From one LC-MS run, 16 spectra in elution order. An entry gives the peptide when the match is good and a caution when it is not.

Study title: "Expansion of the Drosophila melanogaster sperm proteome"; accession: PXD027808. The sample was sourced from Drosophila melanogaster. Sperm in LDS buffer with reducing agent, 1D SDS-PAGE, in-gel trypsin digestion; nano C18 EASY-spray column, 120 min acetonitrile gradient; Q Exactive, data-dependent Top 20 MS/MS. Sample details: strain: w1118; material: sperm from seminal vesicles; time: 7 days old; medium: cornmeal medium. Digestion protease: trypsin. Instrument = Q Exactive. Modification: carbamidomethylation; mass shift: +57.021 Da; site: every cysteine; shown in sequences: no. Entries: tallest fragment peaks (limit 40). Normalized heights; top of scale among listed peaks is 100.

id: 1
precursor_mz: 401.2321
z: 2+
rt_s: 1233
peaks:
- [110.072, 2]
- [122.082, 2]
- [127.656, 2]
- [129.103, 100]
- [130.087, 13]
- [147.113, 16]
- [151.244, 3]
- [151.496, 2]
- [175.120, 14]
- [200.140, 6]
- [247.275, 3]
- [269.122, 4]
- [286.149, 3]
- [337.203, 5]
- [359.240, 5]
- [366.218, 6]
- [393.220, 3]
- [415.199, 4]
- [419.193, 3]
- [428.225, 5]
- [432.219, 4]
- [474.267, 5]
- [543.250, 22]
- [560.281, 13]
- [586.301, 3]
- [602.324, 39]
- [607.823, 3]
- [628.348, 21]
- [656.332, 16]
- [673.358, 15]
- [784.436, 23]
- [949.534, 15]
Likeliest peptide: AKQDLAR, 70%
Observed mass: 800.450 Da
Assigned peaks: 175.120: y1; 200.140: b2; 359.240: y3; 474.267: y4; 602.324: y5

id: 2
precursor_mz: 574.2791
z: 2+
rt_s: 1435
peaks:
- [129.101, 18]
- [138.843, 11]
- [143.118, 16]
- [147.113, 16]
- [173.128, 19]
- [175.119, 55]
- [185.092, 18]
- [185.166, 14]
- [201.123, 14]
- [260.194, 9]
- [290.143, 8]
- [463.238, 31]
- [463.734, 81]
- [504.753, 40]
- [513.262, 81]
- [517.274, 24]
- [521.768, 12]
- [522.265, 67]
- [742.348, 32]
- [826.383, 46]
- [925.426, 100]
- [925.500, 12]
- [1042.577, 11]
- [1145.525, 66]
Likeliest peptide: unidentified
Observed mass: 1146.544 Da

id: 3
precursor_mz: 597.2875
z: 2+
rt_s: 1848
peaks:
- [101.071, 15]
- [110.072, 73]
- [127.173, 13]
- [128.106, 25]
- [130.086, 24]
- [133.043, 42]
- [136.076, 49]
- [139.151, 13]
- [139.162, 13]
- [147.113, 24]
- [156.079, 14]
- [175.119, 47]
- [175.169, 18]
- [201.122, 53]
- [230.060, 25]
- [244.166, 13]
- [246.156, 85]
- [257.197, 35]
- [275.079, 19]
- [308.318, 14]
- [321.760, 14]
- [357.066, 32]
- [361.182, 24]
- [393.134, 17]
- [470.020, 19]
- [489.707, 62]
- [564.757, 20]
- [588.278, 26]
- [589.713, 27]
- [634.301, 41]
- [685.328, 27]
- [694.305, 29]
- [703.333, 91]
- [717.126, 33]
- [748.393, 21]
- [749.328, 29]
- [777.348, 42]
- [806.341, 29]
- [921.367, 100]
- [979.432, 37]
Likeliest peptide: unidentified
Observed mass: 1192.560 Da

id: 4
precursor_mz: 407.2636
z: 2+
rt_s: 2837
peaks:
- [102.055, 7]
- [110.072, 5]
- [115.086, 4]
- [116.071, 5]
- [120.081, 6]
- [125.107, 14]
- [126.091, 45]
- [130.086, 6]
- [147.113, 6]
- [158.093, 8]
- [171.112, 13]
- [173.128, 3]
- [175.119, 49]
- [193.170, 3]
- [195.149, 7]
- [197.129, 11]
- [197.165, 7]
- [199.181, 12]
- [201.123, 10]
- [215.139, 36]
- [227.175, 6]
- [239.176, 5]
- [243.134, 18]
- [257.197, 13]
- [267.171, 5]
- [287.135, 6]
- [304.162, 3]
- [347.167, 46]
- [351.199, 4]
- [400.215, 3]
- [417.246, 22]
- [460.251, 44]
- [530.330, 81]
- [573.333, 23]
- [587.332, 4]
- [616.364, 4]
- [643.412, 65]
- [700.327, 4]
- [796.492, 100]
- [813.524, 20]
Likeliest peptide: AVILVGNK, 40%; alternatively AVLELLR, 35%
Different peptides fit this precursor.
Observed mass: 812.513 Da
Assigned peaks, assuming the first: 130.086: y1-NH3; 147.113: y1; 171.112: b2; 400.215: y4-NH3; 417.246: y4; 530.330: y5; 643.412: y6; 813.524: p

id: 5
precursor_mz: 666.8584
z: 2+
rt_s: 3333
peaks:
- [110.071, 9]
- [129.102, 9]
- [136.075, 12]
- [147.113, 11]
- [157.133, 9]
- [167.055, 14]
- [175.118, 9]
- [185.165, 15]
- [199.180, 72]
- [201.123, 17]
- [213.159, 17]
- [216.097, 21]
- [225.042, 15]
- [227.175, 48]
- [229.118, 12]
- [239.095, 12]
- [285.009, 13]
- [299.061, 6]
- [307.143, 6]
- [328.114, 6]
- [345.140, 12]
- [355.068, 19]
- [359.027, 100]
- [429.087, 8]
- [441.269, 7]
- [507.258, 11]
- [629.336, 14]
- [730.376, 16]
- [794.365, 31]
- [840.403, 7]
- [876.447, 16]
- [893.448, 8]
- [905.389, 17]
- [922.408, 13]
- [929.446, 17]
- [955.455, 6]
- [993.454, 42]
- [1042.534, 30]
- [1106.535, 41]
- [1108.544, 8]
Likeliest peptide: LILAQEM(+15.99)ELEK, 90%
PTMs: oxidation on M7
Elemental formula: C58H101N13O20S
Backbone bonds with an ion: 4 of 10
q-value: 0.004
Source protein: RE41410p (Dmel\CG7264, Q9VTP5)
Protein's organism: Drosophila melanogaster
Observed mass: 1331.702 Da
Assigned peaks: 129.102: y1-H2O; 147.113: y1; 199.180: a2; 227.175: b2; 794.365: y6; 905.389: y7-NH3; 993.454: y8; 1042.534: y9-CH4SO; 1106.535: y9

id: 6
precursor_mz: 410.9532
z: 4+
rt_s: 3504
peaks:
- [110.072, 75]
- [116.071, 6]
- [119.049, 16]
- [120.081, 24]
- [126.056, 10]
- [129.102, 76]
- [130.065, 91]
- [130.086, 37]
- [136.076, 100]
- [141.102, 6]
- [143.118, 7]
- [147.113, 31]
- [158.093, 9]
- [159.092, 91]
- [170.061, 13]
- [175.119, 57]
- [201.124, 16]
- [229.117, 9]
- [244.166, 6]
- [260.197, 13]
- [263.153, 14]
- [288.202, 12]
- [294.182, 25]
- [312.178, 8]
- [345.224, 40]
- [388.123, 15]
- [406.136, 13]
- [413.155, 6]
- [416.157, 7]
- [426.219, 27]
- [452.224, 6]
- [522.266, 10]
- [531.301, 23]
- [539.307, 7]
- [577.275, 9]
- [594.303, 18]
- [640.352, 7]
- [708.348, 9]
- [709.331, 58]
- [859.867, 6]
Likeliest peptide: YSNHLWAETLNHR, 90%
PTMs: none
Elemental formula: C73H105N23O21
Backbone bonds with an ion: 5 of 12
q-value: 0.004
Source protein: Glucose-6-phosphate 1-dehydrogenase (G6pdl, Q9VNW4)
Protein's organism: Drosophila melanogaster
Observed mass: 1639.784 Da
Assigned peaks: 110.072: immonium H; 136.076: immonium Y; 158.093: y1-NH3; 159.092: immonium W; 175.119: y1; 312.178: y2; 426.219: y3; 452.224: SNHL internal; 539.307: y4; 640.352: y5

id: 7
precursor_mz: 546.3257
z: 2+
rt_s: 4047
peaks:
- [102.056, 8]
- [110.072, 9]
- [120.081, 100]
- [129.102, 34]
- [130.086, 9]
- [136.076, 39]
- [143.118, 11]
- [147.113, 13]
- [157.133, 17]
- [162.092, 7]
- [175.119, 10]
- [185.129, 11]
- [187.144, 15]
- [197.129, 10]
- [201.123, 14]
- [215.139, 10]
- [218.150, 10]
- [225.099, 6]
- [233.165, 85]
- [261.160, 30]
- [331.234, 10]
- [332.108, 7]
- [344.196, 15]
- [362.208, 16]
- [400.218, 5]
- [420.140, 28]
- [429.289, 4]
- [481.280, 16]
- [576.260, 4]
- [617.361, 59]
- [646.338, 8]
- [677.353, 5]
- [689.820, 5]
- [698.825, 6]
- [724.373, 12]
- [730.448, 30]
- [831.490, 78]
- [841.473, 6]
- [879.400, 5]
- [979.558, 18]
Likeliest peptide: LFTLASQLAK, 95%
PTMs: none
Elemental formula: C51H86N12O14
Backbone bonds with an ion: 6 of 9
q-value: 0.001
Observed mass: 1090.637 Da
Assigned peaks: 120.081: immonium F; 129.102: y1-H2O; 130.086: y1-NH3; 147.113: y1; 157.133: LA-CO internal; 185.129: LA internal; 187.144: TL-CO internal; 197.129: TL-H2O internal; 201.123: y2-NH3; 215.139: TL internal; 218.150: y2; 233.165: a2; 261.160: b2; 331.234: y3; 344.196: b3-H2O; 362.208: b3; 400.218: LASQ internal; 617.361: y6; 730.448: y7; 831.490: y8

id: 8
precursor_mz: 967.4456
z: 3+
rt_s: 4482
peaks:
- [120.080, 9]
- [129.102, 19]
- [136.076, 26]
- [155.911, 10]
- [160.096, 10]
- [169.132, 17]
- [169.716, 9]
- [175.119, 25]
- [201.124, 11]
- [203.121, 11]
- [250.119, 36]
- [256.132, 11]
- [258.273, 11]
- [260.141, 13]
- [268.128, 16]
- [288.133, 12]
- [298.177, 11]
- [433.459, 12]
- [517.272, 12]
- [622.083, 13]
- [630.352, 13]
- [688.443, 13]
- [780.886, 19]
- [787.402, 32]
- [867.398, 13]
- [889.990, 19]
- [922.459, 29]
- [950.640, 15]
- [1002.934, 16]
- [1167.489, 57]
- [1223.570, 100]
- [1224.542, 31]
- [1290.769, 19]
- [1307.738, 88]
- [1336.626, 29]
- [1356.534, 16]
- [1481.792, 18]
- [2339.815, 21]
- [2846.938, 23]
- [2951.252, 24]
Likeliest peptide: no confident match
Observed mass: 2899.315 Da

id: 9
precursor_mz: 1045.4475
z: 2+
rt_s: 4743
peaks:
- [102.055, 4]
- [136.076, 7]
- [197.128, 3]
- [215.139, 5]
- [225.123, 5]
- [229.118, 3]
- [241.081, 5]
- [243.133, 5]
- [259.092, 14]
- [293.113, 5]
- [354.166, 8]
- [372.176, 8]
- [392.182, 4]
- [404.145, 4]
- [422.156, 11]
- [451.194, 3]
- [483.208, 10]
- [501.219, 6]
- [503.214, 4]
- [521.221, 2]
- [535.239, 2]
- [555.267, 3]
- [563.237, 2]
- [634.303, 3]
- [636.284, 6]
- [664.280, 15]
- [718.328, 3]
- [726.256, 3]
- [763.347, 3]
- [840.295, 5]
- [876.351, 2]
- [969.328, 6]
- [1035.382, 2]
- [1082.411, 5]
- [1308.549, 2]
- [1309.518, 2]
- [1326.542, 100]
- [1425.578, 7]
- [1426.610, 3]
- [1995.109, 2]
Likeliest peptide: unassigned
Observed mass: 2088.880 Da
Several fragments fit a peptide of similar m/z: ELEEYVPFLENCDCSGK (2+, m/z 1044.95): 243.133: b2; 372.176: b3; 451.194: y4; 501.219: b4; 664.280: b5; 726.256: y6; 763.347: b6; 840.295: y7; 1326.542: y11

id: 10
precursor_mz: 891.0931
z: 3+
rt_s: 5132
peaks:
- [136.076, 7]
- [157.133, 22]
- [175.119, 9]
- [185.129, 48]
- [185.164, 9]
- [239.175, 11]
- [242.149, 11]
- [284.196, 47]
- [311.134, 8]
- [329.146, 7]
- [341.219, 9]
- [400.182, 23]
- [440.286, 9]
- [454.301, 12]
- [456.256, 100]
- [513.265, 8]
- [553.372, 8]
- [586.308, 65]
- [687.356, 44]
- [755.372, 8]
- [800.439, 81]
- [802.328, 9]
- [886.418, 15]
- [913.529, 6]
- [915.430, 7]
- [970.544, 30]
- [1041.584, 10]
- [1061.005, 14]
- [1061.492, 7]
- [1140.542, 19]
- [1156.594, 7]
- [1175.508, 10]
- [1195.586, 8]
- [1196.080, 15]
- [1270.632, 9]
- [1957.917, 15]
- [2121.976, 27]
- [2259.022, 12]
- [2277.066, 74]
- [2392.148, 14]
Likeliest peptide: unknown
Observed mass: 2670.257 Da
Several fragments fit a peptide of similar m/z: ALVIGVYADEEDKNDAGILTPAGWR (3+, m/z 891.79): 175.119: y1; 185.129: b2; 284.196: b3; 454.301: b5; 553.372: b6; 586.308: y5; 687.356: y6; 800.439: y7; 913.529: y8; 970.544: y9; 1041.584: y10; 1957.917: y18; 2277.066: y21

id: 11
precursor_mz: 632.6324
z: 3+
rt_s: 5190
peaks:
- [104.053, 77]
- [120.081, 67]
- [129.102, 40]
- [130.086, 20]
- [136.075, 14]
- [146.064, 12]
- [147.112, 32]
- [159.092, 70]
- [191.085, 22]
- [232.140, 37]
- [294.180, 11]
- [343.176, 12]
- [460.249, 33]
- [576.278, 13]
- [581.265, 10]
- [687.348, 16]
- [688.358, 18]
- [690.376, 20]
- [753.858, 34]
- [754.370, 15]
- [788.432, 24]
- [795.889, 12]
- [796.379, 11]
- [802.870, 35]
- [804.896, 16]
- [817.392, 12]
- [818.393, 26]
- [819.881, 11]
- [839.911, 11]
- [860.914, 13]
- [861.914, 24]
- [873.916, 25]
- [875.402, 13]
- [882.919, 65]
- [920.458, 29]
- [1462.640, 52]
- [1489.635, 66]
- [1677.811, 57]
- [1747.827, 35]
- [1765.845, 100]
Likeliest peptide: unassigned
Observed mass: 1894.875 Da

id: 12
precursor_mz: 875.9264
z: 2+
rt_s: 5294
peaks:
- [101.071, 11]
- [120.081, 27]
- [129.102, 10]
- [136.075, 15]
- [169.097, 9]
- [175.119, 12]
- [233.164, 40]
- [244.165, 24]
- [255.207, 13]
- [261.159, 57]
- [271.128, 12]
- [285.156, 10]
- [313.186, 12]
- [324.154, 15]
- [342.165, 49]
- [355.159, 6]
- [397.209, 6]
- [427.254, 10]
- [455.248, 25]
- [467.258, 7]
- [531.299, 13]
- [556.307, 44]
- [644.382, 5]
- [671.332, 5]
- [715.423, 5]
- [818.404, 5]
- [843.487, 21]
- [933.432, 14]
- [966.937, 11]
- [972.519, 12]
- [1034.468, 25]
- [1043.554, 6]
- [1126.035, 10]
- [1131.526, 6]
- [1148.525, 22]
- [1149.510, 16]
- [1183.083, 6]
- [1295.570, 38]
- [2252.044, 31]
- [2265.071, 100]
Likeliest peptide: no confident match
Observed mass: 1749.838 Da

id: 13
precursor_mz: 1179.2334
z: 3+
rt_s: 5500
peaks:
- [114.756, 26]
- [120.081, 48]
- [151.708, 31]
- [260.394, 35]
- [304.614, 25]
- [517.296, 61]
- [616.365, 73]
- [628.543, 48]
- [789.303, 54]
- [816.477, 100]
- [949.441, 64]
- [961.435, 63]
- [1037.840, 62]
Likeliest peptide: no confident match
Observed mass: 3534.678 Da

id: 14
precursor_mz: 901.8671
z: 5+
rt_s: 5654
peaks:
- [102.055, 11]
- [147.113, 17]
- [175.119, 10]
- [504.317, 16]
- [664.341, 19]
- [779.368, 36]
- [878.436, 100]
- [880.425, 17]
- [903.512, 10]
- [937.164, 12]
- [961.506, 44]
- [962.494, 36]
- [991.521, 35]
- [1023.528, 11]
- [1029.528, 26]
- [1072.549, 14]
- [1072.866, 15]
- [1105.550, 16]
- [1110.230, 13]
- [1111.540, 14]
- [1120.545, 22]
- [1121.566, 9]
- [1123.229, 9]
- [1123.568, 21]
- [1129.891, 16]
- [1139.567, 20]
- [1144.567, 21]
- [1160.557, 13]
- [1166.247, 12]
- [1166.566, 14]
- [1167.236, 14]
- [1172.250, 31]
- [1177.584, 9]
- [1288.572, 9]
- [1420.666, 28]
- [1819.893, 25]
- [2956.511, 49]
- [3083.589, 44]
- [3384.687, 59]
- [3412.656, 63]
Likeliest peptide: unidentified
Observed mass: 4504.299 Da

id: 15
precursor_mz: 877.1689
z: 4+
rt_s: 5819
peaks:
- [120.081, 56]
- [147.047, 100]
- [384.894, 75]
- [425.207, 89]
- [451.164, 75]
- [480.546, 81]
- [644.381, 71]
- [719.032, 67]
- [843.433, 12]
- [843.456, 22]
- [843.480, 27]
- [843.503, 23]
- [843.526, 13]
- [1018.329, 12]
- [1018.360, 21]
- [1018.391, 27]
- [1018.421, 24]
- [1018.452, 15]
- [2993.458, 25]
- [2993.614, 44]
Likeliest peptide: no confident match
Observed mass: 3504.646 Da

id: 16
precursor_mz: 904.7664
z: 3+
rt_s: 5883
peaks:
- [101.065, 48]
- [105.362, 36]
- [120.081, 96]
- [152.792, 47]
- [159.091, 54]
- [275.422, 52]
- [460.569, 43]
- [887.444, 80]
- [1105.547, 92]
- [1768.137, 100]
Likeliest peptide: not identified
Observed mass: 2711.277 Da